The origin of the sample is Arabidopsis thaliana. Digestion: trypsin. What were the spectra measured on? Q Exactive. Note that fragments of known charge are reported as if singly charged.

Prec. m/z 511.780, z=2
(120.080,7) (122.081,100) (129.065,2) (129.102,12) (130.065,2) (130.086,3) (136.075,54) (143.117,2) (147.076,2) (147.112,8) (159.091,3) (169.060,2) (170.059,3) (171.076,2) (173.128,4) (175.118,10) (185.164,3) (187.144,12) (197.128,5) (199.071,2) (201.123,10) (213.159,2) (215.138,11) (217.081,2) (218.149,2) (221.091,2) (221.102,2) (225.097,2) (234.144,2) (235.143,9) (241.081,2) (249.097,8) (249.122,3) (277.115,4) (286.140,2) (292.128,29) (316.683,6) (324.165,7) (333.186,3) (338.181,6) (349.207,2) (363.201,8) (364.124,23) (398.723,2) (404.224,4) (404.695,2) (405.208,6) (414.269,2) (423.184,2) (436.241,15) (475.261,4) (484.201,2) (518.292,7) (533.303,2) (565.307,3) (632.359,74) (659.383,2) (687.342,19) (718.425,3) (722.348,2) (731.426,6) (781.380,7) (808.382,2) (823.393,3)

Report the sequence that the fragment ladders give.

The precursor ion at m/z 511.780 carries charge 2+, so its neutral mass is 1021.545 Da.

In the y series, reading runs from the C-terminus and begins at water plus a proton (19.018):
y1 147.112: +128.094 = K
y3 349.207: +202.095 = a gap consistent with A + M, or C + V, or T + T
y4 436.241: +87.034 = S
y6 632.359: +196.118 = a gap consistent with P + V
y7 731.426: +99.067 = V
Remaining mass between the last y ion and MH+: 291.13 = a gap consistent with Q + Y

From the N-terminus, the b series, with one proton (1.007) as its origin:
b 129.065: +128.058 = a gap consistent with Q, or A + G
b 292.128: +163.063 = Y

The steps fix [128.058]YV[196.118]S[202.095]K, where a mass stands for residues that they leave open.

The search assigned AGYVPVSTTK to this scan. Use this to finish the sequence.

128.058 Da is AG, whose residues add up to 128.059.
196.118 Da is PV, whose residues add up to 196.121.
202.095 Da is TT, whose residues add up to 202.095.
Its calculated mass is 1021.544 Da, and the precursor gives 1021.545.

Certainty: 99%
Interpreted peaks:
| m/z | ion |
|---|---|
| 129.065 | b2+ |
| 129.102 | y1-H2O+ |
| 130.086 | y1-NH3+ |
| 136.075 | immonium Y |
| 147.112 | y1+ |
| 292.128 | b3+ |
| 316.683 | y6++ |
| 349.207 | y3+ |
| 436.241 | y4+ |
| 632.359 | y6+ |
| 731.426 | y7+ |